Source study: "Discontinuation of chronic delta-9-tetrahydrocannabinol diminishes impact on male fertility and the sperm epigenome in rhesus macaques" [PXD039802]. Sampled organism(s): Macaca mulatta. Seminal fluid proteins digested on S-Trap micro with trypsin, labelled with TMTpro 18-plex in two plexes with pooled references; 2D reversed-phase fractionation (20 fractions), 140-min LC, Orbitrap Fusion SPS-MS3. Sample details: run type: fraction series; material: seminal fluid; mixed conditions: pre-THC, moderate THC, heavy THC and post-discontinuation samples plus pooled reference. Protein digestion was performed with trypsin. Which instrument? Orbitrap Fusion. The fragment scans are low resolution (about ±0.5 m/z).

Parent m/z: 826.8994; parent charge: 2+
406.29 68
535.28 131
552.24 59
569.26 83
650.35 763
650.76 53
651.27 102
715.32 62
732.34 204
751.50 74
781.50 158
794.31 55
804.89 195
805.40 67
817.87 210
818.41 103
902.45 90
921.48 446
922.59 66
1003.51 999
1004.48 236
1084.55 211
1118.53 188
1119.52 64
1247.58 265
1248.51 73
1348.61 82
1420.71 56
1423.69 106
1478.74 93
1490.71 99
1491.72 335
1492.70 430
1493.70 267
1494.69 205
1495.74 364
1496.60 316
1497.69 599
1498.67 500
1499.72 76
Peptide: (tmtpro)-TEDTAVYYC(cam)AR (0.99)
Molecular formula: C65[13C]7H110N16[15N]2O24S; Matched intensity: 50%; Cleavages seen: 6 of 10; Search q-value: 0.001
Peak labels: 1003.51 y8 | 650.35 b3 | 921.48 b6 | 1247.58 y10 or b8 | 1004.48 y8 isotope | 1084.55 b7 | 817.87 p-18^2+ | 732.34 y5 | 1118.53 y9 | 535.28 b2 | 1478.74 b10 | 902.45 y7 | 569.26 y4 | 751.50 b4 | 805.40 b5-17 | 922.59 b6 isotope | 1119.52 y9 isotope | 715.32 y5-17 | 552.24 y4-17